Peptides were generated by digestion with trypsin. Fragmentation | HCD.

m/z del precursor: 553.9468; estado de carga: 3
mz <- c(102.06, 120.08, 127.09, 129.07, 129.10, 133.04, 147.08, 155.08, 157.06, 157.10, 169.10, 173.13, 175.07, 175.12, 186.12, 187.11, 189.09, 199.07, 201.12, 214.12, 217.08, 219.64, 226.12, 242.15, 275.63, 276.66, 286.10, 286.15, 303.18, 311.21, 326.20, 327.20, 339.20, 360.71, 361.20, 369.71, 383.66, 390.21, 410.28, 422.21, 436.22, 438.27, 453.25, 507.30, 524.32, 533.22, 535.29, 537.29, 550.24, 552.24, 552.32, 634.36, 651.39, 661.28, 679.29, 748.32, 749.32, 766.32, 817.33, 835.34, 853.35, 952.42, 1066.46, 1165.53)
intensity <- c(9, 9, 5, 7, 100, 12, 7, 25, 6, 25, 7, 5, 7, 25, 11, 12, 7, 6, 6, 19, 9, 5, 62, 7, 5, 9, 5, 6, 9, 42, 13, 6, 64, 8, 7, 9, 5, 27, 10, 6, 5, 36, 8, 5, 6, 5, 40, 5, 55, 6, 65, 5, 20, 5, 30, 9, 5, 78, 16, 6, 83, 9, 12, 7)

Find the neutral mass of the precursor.
Computed: 1658.819 Da. Method: (m/z − 1.00728) × 3.

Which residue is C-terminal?
R = arginine.

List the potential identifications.
* GVPGAIVNVSSQ[Deamidated]C[Carbamidomethyl]SQR, probability 0.98

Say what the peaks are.
175.12 [y1]; 303.18 [y2]; 390.21 [y3]; 550.24 [y4]; 275.63 [y4++]; 679.29 [y5]; 766.32 [y6]; 383.66 [y6++]; 853.35 [y7]; 952.42 [y8]; 1066.46 [y9]; 1165.53 [y10]; 157.10 [b2]; 286.15 [y2-NH3]; 533.22 [y4-NH3]; 661.28 [y5-H2O]; 835.34 [y7-H2O]; 129.10 [a2]; 127.09 [PG-CO internal]; 129.07 [GA internal]; 147.08 [SS-CO internal]; 155.08 [PG internal]; 157.06 [SS-H2O internal]; 169.10 [VS-H2O internal]; 175.07 [SS internal]; 186.12 [VN-CO internal]; 187.11 [VS internal]; 189.09 [SQ[Deamidated]-CO internal]; 199.07 [SQ[Deamidated]-H2O internal]; 214.12 [VN internal]; 217.08 [SQ[Deamidated] internal]; 226.12 [PGA internal]; 242.15 [GAI internal]; 327.20 [IVN internal]; 339.20 [PGAI internal]; 438.27 [PGAIV internal]; 552.32 [PGAIVN internal]; 133.04 [imm(C(cam))]

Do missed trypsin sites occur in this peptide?
Missed sites: 0.

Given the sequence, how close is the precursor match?
m/z calculated: 553.9421. Resulting error: +8.4 ppm.